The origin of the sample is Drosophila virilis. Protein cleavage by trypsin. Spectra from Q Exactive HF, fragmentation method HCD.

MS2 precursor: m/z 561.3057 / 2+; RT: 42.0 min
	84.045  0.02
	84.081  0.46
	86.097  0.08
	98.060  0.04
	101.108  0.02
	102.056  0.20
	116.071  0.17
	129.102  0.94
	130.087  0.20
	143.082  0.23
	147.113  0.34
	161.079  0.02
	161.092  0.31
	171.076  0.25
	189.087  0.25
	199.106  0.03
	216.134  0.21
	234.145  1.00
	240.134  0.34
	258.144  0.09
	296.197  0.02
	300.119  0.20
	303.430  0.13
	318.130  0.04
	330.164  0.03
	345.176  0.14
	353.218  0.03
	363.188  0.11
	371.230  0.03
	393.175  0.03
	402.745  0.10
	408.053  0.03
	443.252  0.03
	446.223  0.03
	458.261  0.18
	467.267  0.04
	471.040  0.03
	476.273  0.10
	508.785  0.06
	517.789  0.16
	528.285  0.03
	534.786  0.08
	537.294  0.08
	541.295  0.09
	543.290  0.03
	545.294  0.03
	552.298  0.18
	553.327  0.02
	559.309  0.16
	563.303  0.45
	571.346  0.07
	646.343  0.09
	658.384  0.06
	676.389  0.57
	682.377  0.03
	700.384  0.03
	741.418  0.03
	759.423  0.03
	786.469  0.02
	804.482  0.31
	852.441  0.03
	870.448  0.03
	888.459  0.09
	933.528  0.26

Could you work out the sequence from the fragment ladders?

Converting the precursor at m/z 561.3057 (2+) to neutral mass gives 1120.597 Da.

y ladder as read from the C-terminus, with water plus a proton (19.018) as the base:
y1 147.113: +128.095 = K
y2 234.145: +87.032 = S
y3 363.188: +129.043 = E
y4 476.273: +113.085 = L/I
y5 563.303: +87.030 = S
y6 676.389: +113.086 = L/I
y7 804.482: +128.093 = K
y8 933.528: +129.046 = E
How far from the last y ion to MH+? 188.08 = a gap (could be G + M, or S + T, in either order)

The b ladder begins at 1.007 (a proton) and is read from the N-terminus:
b2 189.087: +188.080 = a gap (could be G + M, or S + T, in either order)
b3 318.130: +129.043 = E
b4 446.223: +128.093 = K
b5 559.309: +113.086 = L/I
b6 646.343: +87.034 = S
b7 759.423: +113.080 = L/I
b8 888.459: +129.036 = E
Last b -> MH+ - H2O (whole peptide): 215.13 = a gap (could be K + S, in either order)

Sequence with mass gaps: [gap 188.080]EKLSLESK. Each L may be isoleucine.

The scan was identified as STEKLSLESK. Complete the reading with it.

188.080 = ST (calculated 188.080)
The peptide's calculated mass is 1120.598 Da.

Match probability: 0.99
Peak identities: y1 at 147.113 | y2 at 234.145 | y3 at 363.188 | y4 at 476.273 | y5 at 563.303 | y6 at 676.389 | y7 at 804.482 | y7^2 at 402.745 | y8 at 933.528 | y8^2 at 467.267 | y9^2 at 517.789 | b2 at 189.087 | b3 at 318.130 | b4 at 446.223 | b5 at 559.309 | b6 at 646.343 | b7 at 759.423 | b8 at 888.459 | y1-18 at 129.102 | y1-17 at 130.087 | y2-18 at 216.134 | y3-18 at 345.176 | y4-18 at 458.261 | y5-18 at 545.294 | y6-18 at 658.384 | y7-18 at 786.469 | y9-18^2 at 508.785 | b2-18 at 171.076 | b3-18 at 300.119 | b5-18 at 541.295 | b7-18 at 741.418 | a2 at 161.092 | precursor-18^2 at 552.298 | internal EK-18 at 240.134 | internal EK at 258.144 | internal SLE at 330.164 | internal EKL-18 at 353.218 | internal EKL at 371.230 | internal LSLE at 443.252 | imm. E-18 at 84.045 | imm. K-17 at 84.081 | imm. L/I at 86.097 | imm. K at 101.108 | imm. E at 102.056